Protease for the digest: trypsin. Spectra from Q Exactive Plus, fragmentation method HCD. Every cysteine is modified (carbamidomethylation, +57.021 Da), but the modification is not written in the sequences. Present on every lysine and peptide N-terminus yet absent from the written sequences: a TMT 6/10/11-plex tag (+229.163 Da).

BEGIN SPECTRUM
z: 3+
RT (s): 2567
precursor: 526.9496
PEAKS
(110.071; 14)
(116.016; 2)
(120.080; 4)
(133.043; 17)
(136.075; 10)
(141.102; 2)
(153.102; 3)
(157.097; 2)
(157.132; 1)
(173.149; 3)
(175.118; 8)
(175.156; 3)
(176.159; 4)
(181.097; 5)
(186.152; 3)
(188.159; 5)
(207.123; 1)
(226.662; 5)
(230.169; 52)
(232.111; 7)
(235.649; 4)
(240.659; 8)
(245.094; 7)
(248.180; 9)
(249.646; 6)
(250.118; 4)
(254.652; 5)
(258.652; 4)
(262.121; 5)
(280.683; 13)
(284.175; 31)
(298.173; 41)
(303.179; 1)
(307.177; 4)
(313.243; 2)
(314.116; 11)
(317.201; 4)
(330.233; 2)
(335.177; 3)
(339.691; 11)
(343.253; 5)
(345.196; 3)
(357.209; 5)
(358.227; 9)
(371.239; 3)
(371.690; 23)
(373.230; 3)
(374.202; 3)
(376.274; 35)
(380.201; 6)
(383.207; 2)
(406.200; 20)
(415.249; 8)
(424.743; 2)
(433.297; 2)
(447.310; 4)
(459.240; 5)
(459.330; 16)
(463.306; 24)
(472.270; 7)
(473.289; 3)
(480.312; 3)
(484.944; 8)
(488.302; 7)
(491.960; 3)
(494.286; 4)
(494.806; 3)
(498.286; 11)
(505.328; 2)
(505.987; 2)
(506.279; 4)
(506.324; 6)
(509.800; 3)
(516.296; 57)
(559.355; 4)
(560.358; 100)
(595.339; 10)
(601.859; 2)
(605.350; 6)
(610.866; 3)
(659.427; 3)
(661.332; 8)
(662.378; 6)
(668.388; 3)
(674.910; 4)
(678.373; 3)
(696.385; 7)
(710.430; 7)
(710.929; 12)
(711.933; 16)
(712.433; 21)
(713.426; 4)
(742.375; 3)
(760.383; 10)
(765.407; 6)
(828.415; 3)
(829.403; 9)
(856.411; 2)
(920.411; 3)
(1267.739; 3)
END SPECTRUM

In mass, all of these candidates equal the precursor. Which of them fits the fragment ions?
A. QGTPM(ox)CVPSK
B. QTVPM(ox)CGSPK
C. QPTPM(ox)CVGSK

Candidate A.

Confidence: firm, 99%
Fragment matches: y(3) at 560.36 | b(3) at 516.30 | cleaved tag at 230.17 | y(1) at 376.27 | y(2) at 463.31 | imm(C(cam)) at 133.04 | y(3) 2+ at 280.68 | b(3)-H2O at 498.29 | b(5) at 760.38 | b(4)-H2O at 595.34 | b(1) at 358.23 | b(2) at 415.25 | a(3) at 488.30 | b(5)-CH4SO at 696.39 | y(4) at 659.43 | b(6) at 920.41 | b(5)-H2O at 742.38 | a(1) at 330.23 | b(6)-CH4SO at 856.41